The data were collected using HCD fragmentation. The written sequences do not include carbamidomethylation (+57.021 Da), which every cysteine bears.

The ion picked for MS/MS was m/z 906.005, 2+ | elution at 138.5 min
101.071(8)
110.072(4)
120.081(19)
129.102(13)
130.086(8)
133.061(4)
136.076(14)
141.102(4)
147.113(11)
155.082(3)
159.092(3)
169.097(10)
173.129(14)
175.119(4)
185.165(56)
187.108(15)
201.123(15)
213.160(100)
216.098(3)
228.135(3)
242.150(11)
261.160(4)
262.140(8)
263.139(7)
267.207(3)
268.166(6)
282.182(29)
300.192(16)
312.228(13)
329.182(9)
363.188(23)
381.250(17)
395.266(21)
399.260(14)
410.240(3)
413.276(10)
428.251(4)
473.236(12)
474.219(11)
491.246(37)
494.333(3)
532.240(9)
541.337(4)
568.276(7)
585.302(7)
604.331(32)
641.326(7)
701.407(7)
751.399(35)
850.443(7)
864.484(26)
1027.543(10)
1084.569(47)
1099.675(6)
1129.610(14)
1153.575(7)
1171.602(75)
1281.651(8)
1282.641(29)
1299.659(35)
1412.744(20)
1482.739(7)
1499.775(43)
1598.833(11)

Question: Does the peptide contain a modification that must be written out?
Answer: No, none to report.

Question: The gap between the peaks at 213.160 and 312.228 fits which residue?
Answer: A difference of 99.068 is observed; it matches valine (V), residue mass 99.068.

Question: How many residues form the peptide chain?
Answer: Its length is 16 residues.

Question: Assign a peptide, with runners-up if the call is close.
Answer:
- VLVSLQSGYLFIQTDK [99%]

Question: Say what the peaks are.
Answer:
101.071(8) imm. Q
110.072(4) none
120.081(19) imm. F
129.102(13) y1-H2O
130.086(8) y1-NH3
133.061(4) none
136.076(14) imm. Y
141.102(4) none
147.113(11) y1
155.082(3) none
159.092(3) none
169.097(10) internal VS-H2O
173.129(14) internal SL-CO
175.119(4) none
185.165(56) a2
187.108(15) internal VS
201.123(15) internal SL
213.160(100) b2
216.098(3) internal QS
228.135(3) none
242.150(11) internal LQ
261.160(4) internal LF
262.140(8) y2
263.139(7) none
267.207(3) none
268.166(6) none
282.182(29) internal LVS-H2O
300.192(16) internal LVS
312.228(13) b3
329.182(9) internal SLQ
363.188(23) y3
381.250(17) b4-H2O
395.266(21) none
399.260(14) b4
410.240(3) none
413.276(10) internal LVSL
428.251(4) internal VSLQ
473.236(12) y4-H2O
474.219(11) y4-NH3
491.246(37) y4
494.333(3) b5-H2O
532.240(9) none
541.337(4) none
568.276(7) none
585.302(7) none
604.331(32) y5
641.326(7) y11-H2O^2
701.407(7) none
751.399(35) y6
850.443(7) none
864.484(26) y7
1027.543(10) y8
1084.569(47) y9
1099.675(6) none
1129.610(14) none
1153.575(7) none
1171.602(75) y10
1281.651(8) y11-H2O
1282.641(29) y11-NH3
1299.659(35) y11
1412.744(20) y12
1482.739(7) y13-NH3
1499.775(43) y13
1598.833(11) y14

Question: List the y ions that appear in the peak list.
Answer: y1, y2, y3, y4, y5, y6, y7, y8, y9, y10, y11, y12, y13 and y14.